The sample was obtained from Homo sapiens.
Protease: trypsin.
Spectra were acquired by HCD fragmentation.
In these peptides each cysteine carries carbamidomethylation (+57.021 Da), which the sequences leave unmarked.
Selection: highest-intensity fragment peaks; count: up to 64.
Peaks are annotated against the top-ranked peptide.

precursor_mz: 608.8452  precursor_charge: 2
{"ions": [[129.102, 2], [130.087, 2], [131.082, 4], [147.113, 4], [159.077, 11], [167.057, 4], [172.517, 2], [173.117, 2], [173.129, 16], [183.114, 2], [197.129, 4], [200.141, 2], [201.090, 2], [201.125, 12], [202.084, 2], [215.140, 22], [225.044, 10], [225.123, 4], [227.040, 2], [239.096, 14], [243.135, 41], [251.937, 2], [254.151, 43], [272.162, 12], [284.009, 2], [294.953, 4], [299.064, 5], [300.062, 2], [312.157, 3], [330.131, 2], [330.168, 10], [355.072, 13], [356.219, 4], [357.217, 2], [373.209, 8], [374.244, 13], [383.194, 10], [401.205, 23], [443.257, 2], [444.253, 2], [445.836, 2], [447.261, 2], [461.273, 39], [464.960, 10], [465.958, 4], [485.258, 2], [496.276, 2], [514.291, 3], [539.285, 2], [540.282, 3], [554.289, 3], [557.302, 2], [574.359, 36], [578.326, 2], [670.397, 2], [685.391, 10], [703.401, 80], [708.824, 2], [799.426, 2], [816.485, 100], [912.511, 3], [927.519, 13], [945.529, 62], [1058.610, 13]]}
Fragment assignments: 147.113: y1 +K | 374.244: y3 +NL | 461.273: y4 +S | 574.359: y5 +L | 703.401: y6 +E | 816.485: y7 +I | 945.529: y8 +E | 1058.610: y9 +L | 159.077: b2 +AS | 272.162: b3 +L | 401.205: b4 +E | 514.291: b5 +I | 129.102: y1-H2O | 130.087: y1-NH3 | 357.217: y3-NH3 | 685.391: y6-H2O | 927.519: y8-H2O | 254.151: b3-H2O | 383.194: b4-H2O | 496.276: b5-H2O | 131.082: a2 | 373.209: a4 | 173.129: int(SL-CO) | 183.114: int(SL-H2O) | 201.125: int(SL) | 202.084: int(SN) | 215.140: int(LE-CO) | 225.123: int(LE-H2O) | 243.135: int(LE) | 312.157: int(SLE-H2O) | 330.168: int(SLE) | 356.219: int(LEI)
Assignment: ASLEIELSNLK
Reliability: firm, 99%
Calculated monoisotopic mass: 1215.6711 Da; Precursor error: +3.9 ppm; Bonds covered: 8 of 10; Protein's organism: Homo sapiens; Stretches of unproven order: A1-S2, N9-L10